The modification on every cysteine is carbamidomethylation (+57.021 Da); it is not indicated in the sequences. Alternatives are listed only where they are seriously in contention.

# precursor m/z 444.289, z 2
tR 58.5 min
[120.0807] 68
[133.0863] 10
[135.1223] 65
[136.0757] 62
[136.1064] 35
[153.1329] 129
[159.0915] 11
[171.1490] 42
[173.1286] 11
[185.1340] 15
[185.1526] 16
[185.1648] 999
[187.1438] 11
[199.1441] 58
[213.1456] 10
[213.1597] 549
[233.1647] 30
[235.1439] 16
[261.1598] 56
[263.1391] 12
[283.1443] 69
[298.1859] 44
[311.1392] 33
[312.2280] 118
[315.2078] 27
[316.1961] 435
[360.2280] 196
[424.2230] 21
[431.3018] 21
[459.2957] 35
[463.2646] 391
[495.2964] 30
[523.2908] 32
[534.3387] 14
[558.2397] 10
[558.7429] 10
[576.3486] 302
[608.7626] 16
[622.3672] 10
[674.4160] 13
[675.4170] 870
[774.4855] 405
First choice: IVVLFYK[Label:13C(6)]
Confidence: 99%
Modified residues: a heavy SILAC label on K7
Chemical formula: C40[13C]6H72N8O9
Calculated mass: 886.5624 Da
Cleavages seen: 6 of 6
Stretches of unproven order: none
Matched peaks:
- imm. F, 120.08
- y1-H2O, 135.12
- imm. Y, 136.08
- y1-NH3, 136.11
- y1, 153.13
- internal VV-CO, 171.15
- a2, 185.16
- internal VV, 199.14
- b2, 213.16
- internal LF-CO, 233.16
- internal LF, 261.16
- internal FY-CO, 283.14
- y2-H2O, 298.19
- internal FY, 311.14
- b3, 312.23
- y2, 316.20
- internal VLF, 360.23
- internal LFY, 424.22
- internal VVLF, 459.30
- y3, 463.26
- internal VLFY, 523.29
- y4, 576.35
- y5, 675.42
- y6, 774.49

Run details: Biological source: Homo sapiens. Digest: trypsin. Fragmentation technique: HCD.